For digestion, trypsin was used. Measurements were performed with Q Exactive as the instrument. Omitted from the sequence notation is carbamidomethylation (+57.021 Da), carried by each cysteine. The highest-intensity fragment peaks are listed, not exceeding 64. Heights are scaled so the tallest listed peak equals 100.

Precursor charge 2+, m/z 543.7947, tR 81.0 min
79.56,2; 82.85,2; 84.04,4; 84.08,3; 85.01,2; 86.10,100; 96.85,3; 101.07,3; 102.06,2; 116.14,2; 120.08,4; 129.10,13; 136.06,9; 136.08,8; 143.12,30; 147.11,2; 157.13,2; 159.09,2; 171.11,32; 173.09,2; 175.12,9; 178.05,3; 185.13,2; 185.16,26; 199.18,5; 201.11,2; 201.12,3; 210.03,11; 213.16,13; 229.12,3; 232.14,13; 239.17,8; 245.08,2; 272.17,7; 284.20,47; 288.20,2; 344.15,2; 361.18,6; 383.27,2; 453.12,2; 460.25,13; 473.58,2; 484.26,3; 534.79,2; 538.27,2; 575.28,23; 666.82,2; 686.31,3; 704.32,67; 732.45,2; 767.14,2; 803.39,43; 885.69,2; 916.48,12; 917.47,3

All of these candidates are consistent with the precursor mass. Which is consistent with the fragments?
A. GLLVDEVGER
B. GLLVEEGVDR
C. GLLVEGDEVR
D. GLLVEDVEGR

D (GLLVEDVEGR). Tally of matched b and y ions: 9 for A, 8 for B, 8 for C and 11 for D.

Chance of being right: 0.99
Interpreted peaks:
- 84.04: imm E-H2O
- 86.10: imm L/I
- 102.06: imm E
- 143.12: a2
- 171.11: b2
- 175.12: y1
- 185.16: LV-CO internal
- 201.12: VE-CO internal
- 213.16: LV internal
- 229.12: VE internal
- 232.14: y2
- 245.08: ED internal
- 284.20: b3
- 344.15: y6-NH3^2
- 361.18: y3
- 383.27: b4
- 460.25: y4
- 534.79: precursor-H2O^2
- 575.28: y5
- 686.31: y6-H2O
- 704.32: y6
- 803.39: y7
- 916.48: y8